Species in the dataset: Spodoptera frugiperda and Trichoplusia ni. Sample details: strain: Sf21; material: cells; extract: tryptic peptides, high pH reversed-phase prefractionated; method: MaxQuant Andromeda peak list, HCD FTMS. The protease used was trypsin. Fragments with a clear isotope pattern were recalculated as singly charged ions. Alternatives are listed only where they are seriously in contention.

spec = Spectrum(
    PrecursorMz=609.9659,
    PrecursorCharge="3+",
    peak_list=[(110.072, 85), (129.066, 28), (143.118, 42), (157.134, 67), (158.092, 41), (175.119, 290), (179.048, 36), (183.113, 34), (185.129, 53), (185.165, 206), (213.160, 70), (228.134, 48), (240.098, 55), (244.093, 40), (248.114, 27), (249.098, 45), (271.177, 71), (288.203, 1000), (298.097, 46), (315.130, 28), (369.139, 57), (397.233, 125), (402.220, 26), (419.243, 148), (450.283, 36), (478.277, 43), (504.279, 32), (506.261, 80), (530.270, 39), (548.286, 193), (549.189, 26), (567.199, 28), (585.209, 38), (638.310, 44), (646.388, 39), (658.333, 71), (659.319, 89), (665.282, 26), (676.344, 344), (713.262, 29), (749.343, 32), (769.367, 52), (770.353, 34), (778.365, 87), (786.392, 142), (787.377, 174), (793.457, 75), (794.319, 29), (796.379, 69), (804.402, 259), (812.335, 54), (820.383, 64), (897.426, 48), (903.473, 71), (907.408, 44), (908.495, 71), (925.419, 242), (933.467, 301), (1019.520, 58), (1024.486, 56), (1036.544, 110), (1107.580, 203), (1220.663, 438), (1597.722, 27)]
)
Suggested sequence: IVQHC[Carbamidomethyl]GTEVQQEMLR (very high, 99%)
Error: -0.5 ppm
Backbone bonds with an ion: 11 of 14
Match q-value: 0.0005
Explained peaks:
y1 175.119
y2 288.203
y3 419.243
y4 548.286
y5 676.344
y6 804.402
y7 903.473
b2 213.160
b4 478.277
b5 638.310
b7 796.379
b8 925.419
b9 1024.486
y1-NH3 158.092
y2-NH3 271.177
y3-NH3 402.220
y4-H2O 530.270
y5-H2O 658.333
y5-NH3 659.319
y6-H2O 786.392
y6-NH3 787.377
y13-H2O 1597.722
b7-H2O 778.365
b8-H2O 907.408
a2 185.165
a4 450.283
a8 897.426
int(VQ) 228.134
int(HC[Carbamidomethyl]) 298.097
imm. H 110.072